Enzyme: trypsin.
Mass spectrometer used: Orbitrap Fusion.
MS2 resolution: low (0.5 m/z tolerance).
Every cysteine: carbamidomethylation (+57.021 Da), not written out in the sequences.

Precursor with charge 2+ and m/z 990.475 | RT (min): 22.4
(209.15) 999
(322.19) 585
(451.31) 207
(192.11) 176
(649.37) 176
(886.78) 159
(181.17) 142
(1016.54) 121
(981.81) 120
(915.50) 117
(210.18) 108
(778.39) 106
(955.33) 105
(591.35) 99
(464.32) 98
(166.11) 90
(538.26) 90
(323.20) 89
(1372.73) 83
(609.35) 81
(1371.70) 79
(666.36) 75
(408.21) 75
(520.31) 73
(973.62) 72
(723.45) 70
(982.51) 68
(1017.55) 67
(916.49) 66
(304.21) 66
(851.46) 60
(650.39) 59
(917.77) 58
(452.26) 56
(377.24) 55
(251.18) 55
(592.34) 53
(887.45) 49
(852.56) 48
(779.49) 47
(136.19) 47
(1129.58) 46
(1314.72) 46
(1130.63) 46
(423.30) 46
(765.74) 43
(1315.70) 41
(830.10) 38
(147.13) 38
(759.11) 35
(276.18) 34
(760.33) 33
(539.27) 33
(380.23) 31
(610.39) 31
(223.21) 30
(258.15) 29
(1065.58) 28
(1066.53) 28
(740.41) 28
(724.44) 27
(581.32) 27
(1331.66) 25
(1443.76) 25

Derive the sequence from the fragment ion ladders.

The precursor, m/z 990.475 with charge state 2+, has neutral mass 1978.935 Da.

In the y series, reading runs from the C-terminus and begins at water plus a proton (19.018):
y1 147.13: +128.11 = K/Q
y2 276.18: +129.05 = E
y3 377.24: +101.06 = T
y4 464.32: +87.08 = S
y6 649.37: +185.05 = maybe A + N, or G + K/Q; order not shown
y7 778.39: +129.02 = E
y8 915.50: +137.11 = H
y9 1016.54: +101.04 = T
y10 1129.58: +113.04 = L/I
From the final y ion to the whole peptide (MH+): 850.36 = a stretch of undetermined residues

Reading the b ions from the N-terminus, with a proton (1.007) as the start:
b2 209.15: +208.14 = maybe A + H; order not shown
b3 322.19: +113.04 = L/I
b4 451.31: +129.12 = E
b5 538.26: +86.95 = S
b6 609.35: +71.09 = A
b7 666.36: +57.01 = G
b8 723.45: +57.09 = G
b9 851.46: +128.01 = K/Q
b11 1065.58: +214.12 = maybe D + V, or L/I + T; order not shown
b13 1331.66: +266.08 = maybe E + H; order not shown

Result: (208.14 Da)LESAGG(K/Q)LTHE(185.05 Da)STE(K/Q), incomplete where a mass is shown. I and L are not distinguished.

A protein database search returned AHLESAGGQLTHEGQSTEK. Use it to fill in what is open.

AH weighs 208.096, for the gap of 208.14.
GQ weighs 185.080, for the gap of 185.05.
The peptide's calculated mass is 1978.934 Da.

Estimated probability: 99%
Peaks accounted for:
147.13	y1+
181.17	a2+
192.11	b2-NH3+
209.15	b2+
258.15	y2-H2O+
276.18	y2+
304.21	b3-H2O+
322.19	b3+
377.24	y3+
423.30	a4+
451.31	b4+
452.26	b4+ iso1
464.32	y4+
520.31	b5-H2O+
538.26	b5+
539.27	b5+ iso1
581.32	a6+
591.35	b6-H2O+
609.35	b6+
610.39	b6+ iso1
649.37	y6+
650.39	y6+ iso1
666.36	b7+
723.45	b8+
724.44	b8+ iso1
778.39	y7+
779.49	y7+ iso1
830.10	y16++
851.46	b9+
886.78	y17++
915.50	y8+
916.49	y8+ iso1
955.33	y18++
981.81	p-H2O++
1016.54	y9+
1017.55	y9+ iso1
1065.58	b11+
1129.58	y10+
1331.66	b13+